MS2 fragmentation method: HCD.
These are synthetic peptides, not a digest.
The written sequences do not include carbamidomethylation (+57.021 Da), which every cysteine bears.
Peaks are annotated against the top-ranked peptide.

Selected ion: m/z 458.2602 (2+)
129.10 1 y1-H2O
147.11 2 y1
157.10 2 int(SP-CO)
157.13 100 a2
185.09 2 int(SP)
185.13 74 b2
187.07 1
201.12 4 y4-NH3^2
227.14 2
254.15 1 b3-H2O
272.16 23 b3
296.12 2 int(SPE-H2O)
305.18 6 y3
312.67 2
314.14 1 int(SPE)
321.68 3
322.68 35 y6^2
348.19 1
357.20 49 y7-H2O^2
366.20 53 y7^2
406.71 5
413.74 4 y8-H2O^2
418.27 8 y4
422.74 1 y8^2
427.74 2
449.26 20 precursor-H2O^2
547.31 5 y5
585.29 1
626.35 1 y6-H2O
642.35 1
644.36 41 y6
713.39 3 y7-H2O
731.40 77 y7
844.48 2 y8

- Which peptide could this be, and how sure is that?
  ALSPELGTK
How sure: 0.99
Alternatives: none

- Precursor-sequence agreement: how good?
  The calculated m/z is 458.2609, so the error is -1.6 ppm.